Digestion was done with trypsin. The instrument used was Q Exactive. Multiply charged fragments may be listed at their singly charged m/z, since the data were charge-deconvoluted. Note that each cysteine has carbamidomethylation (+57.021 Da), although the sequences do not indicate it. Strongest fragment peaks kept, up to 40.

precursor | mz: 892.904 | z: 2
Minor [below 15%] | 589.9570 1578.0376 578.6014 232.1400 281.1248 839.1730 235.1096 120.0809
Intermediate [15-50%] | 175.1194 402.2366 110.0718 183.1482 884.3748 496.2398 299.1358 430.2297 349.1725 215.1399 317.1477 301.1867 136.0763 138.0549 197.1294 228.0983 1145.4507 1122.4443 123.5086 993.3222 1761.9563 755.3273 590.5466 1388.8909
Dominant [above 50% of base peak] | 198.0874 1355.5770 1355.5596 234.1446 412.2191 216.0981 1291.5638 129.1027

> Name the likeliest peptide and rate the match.
  GSALTPINM(+15.99)ESGN(+0.98)FDSK	fairly confident, 90%

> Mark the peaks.
m/z 120.08: imm. F
m/z 129.10: y1-H2O+
m/z 197.13: LT-H2O internal
m/z 198.09: b3-H2O+
m/z 215.14: LT internal
m/z 216.10: b3+
m/z 234.14: y2+
m/z 349.17: y3+
m/z 402.24: a5+
m/z 412.22: b5-H2O+
m/z 430.23: b5+
m/z 496.24: y4+
m/z 755.33: y7+
m/z 1145.45: y10+
m/z 1355.58: y12+

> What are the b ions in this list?
b3 and b5.

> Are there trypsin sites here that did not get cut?
None present.

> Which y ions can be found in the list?
y2, y3, y4, y7, y10 and y12.